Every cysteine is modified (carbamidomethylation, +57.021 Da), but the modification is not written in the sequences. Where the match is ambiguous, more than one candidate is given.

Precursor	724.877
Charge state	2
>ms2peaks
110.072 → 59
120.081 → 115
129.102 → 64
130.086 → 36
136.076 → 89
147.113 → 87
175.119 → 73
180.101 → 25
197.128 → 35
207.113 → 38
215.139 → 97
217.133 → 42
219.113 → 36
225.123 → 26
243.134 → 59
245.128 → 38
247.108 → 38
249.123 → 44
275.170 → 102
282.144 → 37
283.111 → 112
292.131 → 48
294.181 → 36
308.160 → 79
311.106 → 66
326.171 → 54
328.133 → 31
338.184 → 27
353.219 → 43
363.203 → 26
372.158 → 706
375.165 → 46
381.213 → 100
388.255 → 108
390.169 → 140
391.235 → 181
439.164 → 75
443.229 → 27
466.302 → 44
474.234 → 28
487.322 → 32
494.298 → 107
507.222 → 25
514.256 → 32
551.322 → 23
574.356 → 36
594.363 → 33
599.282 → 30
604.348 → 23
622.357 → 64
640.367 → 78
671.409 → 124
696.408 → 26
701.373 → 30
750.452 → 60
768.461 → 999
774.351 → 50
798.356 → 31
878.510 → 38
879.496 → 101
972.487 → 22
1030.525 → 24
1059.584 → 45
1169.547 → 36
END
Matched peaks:
147.11 y1 +K
275.17 y3 +GA
388.26 y4 +L
487.32 y5 +V
574.36 y6 +S
671.41 y7 +P
768.46 y8 +P
1059.58 y10 +YQ
243.13 b2 +EL
390.17 b3 +M[+15.9949]
129.10 y1-H2O
130.09 y1-NH3
750.45 y8-H2O
878.51 y9-H2O
879.50 y9-NH3
225.12 b2-H2O
326.17 b3-CH4SO
372.16 b3-H2O
215.14 a2
282.14 int. PPS
283.11 int. M[+15.9949]Y-CO
292.13 int. YQ
311.11 int. M[+15.9949]Y
381.21 int. PPSV
439.16 int. M[+15.9949]YQ
494.30 int. PPSVL
551.32 int. PPSVLG
136.08 Imm-Y
First choice: ELM[+15.9949]YQPPSVLGAK 0.99
Chemical formula: C65H105N15O20S; Intensity explained: 69%; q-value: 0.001; Species: Spodoptera frugiperda; Neutral mass: 1447.739 Da; Cleavage: one end was not made by the enzyme

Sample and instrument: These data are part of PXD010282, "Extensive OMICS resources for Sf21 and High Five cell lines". Species in the dataset: Spodoptera frugiperda and Trichoplusia ni. The sample: strain: Sf21; material: cells; extract: tryptic peptides, high pH reversed-phase prefractionated; method: MaxQuant Andromeda peak list, HCD FTMS. Proteolysis was carried out with trypsin. Fragments with a clear isotope pattern were recalculated as singly charged ions.